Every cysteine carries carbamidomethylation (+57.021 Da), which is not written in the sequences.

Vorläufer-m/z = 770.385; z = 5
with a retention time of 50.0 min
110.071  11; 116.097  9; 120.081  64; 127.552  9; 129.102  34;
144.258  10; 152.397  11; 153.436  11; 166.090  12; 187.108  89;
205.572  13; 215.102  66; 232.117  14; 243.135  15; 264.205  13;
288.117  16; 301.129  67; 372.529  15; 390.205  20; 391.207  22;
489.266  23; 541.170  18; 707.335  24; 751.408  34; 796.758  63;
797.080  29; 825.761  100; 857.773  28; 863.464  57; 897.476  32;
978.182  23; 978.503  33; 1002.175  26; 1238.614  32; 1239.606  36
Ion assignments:
y6	707.335
y20+++	796.758
y21+++	825.761
y22+++	863.464
y25+++	978.182
b2	215.102
y1-H2O	129.102
a2	187.108
int GET	288.117
imm. H	110.071
imm. F	120.081
Likeliest peptide: DVVENGETADQTLSLMEQLRGEALKFHKPGENYK with an M+1 precursor (prob. 0.60)
Observed mass: 3846.889 Da (M+1 peak)

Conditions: The sample comes from Homo sapiens. Digestion was done with trypsin. The method of fragmentation was HCD.